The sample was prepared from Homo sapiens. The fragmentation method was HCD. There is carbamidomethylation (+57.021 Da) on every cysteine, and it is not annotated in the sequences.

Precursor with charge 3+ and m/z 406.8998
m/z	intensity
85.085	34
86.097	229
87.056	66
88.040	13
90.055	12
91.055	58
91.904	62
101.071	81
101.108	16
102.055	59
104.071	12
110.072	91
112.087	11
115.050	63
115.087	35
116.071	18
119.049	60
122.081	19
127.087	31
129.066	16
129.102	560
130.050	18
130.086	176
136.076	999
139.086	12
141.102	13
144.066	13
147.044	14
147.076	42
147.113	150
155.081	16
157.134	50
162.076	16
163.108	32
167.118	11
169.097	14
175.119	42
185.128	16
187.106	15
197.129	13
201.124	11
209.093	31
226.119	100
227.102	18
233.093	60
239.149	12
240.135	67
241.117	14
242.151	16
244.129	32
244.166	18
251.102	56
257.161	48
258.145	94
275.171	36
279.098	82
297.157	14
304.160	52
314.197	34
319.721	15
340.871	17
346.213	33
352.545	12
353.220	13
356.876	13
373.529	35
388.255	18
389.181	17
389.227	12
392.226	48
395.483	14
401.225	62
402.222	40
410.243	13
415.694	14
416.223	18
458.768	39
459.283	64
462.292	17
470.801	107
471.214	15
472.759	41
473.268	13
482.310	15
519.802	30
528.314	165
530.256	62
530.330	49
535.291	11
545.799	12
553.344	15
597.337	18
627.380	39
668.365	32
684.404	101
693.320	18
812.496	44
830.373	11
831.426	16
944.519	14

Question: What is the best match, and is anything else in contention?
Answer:
1. YDKKGPAAIQK [secure, 99%]

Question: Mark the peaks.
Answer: 136.08 = imm. Y, 129.10 = y1-H2O, 86.10 = imm. L/I, 130.09 = y1-NH3, 528.31 = y10 2+, 147.11 = y1, 470.80 = y9 2+, 684.40 = y7, 226.12 = GPA internal, 258.15 = y2-NH3, 279.10 = b2, 101.07 = imm. Q, 240.14 = PAA internal, 401.23 = precursor-NH3 3+, 251.10 = a2, 157.13 = AI-CO internal, 530.33 = y5, 257.16 = y2-H2O, 812.50 = y8, 472.76 = b9 2+, 627.38 = y6, 275.17 = y2, 314.20 = y6 2+, 244.13 = DK internal, 127.09 = GP-CO internal, 519.80 = y10-NH3 2+, 416.22 = b8 2+, 388.26 = y3, 462.29 = y9-NH3 2+, 389.18 = b3-H2O, 185.13 = AI internal, 242.15 = IQ internal, 831.43 = b8, 101.11 = imm. K, 155.08 = GP internal, 944.52 = b9, 169.10 = PA internal, 297.16 = GPAA internal, 141.10 = PA-CO internal, 88.04 = imm. D, 353.22 = PAAI internal, 352.55 = y10 3+, 535.29 = b4